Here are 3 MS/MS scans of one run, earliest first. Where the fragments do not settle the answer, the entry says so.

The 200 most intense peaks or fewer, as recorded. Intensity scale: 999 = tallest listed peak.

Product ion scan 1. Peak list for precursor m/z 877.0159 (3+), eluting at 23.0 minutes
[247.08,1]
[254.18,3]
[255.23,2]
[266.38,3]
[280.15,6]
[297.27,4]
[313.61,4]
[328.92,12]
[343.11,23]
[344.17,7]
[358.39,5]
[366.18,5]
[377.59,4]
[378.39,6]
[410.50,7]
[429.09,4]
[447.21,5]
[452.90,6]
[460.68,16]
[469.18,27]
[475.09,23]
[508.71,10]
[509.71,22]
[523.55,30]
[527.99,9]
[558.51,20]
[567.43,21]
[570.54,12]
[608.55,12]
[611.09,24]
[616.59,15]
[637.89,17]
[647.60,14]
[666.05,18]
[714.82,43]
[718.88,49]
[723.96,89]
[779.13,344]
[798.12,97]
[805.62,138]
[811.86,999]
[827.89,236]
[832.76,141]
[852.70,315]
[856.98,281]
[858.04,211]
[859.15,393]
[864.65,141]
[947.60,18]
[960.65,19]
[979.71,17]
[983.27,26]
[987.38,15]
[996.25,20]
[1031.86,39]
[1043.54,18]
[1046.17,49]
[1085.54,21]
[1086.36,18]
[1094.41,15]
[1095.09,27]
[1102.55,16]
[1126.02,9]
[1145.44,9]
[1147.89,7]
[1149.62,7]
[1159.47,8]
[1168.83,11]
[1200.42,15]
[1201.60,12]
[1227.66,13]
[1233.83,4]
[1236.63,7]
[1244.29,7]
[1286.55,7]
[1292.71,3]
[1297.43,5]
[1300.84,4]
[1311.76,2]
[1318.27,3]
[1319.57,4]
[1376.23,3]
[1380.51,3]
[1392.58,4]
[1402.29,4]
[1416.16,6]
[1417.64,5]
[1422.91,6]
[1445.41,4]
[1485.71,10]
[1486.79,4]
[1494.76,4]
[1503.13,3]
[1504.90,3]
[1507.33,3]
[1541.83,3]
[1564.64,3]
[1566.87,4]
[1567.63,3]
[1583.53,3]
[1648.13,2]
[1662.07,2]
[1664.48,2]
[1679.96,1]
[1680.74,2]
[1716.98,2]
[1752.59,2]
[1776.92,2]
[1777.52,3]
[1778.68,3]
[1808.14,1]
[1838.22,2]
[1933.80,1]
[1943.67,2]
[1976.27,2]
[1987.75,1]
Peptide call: (tmt)-K(tmt)S(ph)YES(ph)SEDC(cam)SEAAGS(ph)PAR
P(correct): 65%
Lower-ranked matches: (tmt)-K(tmt)S(ph)YESS(ph)EDC(cam)SEAAGS(ph)PAR (20%); (tmt)-K(tmt)SY(ph)ES(ph)SEDC(cam)SEAAGS(ph)PAR (5%)
Positional isomers that this scan does not fully resolve.
From protein: RNA demethylase ALKBH5 (ALKBH5, Q6P6C2)
Organism: Homo sapiens
Ion assignments, assuming the first:
ion	m/z
y3	343.11
y5-H3PO4	469.18
b4-H3PO4^2+	475.09
b4^2+	523.55
y7-H3PO4	611.09
b8-H3PO4^2+	723.96
b9^2+	852.70
y15^2+	856.98
b13-H3PO4^2+	983.27
b13^2+	1031.86
b4	1046.17
b15-H3PO4^2+	1095.09

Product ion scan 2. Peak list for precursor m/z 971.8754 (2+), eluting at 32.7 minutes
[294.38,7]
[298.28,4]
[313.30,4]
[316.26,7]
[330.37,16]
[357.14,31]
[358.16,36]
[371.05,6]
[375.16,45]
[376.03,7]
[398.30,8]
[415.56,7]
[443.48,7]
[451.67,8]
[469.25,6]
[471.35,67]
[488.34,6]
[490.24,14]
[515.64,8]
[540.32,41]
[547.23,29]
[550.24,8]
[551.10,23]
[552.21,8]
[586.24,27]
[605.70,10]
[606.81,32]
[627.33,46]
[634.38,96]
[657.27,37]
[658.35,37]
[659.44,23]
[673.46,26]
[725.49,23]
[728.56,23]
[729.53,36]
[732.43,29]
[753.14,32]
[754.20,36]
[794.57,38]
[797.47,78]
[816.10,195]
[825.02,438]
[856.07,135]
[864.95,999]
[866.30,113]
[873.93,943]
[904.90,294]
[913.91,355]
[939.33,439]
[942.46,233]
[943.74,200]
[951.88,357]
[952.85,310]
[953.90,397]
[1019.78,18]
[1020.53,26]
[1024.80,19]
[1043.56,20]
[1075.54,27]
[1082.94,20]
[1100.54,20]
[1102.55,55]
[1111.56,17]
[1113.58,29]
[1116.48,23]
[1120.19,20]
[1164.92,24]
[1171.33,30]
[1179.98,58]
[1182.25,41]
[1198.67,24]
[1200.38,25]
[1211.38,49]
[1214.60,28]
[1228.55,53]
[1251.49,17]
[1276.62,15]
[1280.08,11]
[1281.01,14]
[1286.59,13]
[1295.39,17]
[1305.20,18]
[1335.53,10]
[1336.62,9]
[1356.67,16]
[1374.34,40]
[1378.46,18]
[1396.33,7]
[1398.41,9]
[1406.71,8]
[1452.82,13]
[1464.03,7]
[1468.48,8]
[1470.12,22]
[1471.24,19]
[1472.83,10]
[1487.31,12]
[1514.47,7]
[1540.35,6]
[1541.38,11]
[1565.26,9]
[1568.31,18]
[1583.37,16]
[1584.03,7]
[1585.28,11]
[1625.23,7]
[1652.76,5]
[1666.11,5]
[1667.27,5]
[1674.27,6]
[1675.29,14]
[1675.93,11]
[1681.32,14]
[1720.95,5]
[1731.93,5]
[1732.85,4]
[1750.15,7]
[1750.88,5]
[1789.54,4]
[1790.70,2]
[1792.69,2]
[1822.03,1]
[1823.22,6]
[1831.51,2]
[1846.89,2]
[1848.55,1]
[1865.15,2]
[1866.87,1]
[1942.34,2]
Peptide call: (tmt)-QLS(ph)SSS(ph)S(ph)YSGDISR
P(correct): 25%
Lower-ranked matches: (tmt)-QLS(ph)SS(ph)SS(ph)YSGDISR (25%); (tmt)-QLS(ph)SS(ph)S(ph)SYSGDISR (15%); (tmt)-QLSS(ph)S(ph)SS(ph)YSGDISR (5%)
Positional isomers that this scan does not fully resolve.
Ion assignments, assuming the first:
ion	m/z
y3-H2O	357.14
y3	375.16
y3 iso1	376.03
b2	471.35
b3-H3PO4	540.32
y5	547.23
b4-H3PO4	627.33
y6	634.38
b4	725.49
b5-H2O	794.57
y7	797.47
y8-H3PO4	866.30
y9-H2O	1113.58
y10-H2O	1200.38
b8-H3PO4	1211.38
y12-H3PO4	1374.34

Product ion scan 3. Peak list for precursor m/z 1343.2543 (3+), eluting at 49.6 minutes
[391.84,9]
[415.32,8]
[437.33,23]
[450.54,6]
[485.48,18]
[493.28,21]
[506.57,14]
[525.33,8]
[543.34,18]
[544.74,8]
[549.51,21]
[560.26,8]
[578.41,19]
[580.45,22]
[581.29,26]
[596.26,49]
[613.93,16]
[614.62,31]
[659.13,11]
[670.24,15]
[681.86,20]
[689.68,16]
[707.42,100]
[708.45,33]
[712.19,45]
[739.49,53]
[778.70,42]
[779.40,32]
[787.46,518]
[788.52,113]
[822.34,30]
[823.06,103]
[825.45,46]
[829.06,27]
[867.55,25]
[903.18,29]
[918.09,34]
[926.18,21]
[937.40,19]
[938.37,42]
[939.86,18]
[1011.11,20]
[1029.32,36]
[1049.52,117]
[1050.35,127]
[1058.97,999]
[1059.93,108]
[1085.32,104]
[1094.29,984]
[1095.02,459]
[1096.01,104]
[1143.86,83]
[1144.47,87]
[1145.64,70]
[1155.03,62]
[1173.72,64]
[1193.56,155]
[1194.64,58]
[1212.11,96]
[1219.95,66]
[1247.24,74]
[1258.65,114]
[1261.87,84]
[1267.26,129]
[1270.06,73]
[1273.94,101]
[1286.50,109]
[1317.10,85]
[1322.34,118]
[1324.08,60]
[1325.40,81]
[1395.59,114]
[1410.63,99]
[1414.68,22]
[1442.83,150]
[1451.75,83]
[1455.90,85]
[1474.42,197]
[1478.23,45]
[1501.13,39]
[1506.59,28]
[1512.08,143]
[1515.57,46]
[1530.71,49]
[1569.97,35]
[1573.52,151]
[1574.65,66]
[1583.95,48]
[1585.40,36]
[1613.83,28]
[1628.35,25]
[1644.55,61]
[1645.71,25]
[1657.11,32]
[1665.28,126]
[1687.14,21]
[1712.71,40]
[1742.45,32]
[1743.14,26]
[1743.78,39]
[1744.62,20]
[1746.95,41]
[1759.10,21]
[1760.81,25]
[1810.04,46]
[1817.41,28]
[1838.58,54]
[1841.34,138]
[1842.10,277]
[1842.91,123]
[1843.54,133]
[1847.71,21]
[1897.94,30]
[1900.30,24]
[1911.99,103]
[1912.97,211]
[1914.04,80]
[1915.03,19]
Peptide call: (tmt)-LAS(ph)PS(ph)GS(ph)TSSGLEVVAPEGTSAPGGGPGTLDDSATIC(cam)R
P(correct): 15%
Lower-ranked matches: (tmt)-LAS(ph)PSGS(ph)TSS(ph)GLEVVAPEGTSAPGGGPGTLDDSATIC(cam)R (15%); (tmt)-LAS(ph)PSGS(ph)TS(ph)SGLEVVAPEGTSAPGGGPGTLDDSATIC(cam)R (15%); (tmt)-LAS(ph)PS(ph)GST(ph)SSGLEVVAPEGTSAPGGGPGTLDDSATIC(cam)R (10%)
Positional isomers that this scan does not fully resolve.
Ion assignments, assuming the first:
ion	m/z
b3	581.29
y6	707.42
y6 iso1	708.45
y16^2+	787.46
y7	822.34
y17^2+ or b14-H3PO4^2+	823.06
b19-H3PO4^2+ or y22-H2O^2+	1049.52
y9	1050.35
y22^2+	1058.97
y23^2+	1094.29
y24^2+ or b21-H3PO4^2+	1143.86
y25^2+	1193.56
b27^2+	1410.63
y16	1573.52
y16 iso1	1574.65
b14	1742.45
b15-H3PO4	1743.78
b15-H3PO4 iso1	1744.62
y37^2+	1843.54

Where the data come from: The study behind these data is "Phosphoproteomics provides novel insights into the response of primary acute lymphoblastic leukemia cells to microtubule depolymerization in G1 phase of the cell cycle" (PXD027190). The origin of the sample is Homo sapiens. Sample details: strain: ALL-5 primary acute lymphoblastic leukemia cells; material: cells (G1 phase, elutriated); health: acute lymphoblastic leukemia; medium: Iscove's Modified Dulbecco's Medium with supplements; extract: phosphopeptide enriched (TiO2 and Fe-NTA). The protein sample was treated with trypsin for digestion. Instrument used: Orbitrap Fusion Lumos. Fragments were measured at unit resolution, so match them within 0.5 m/z.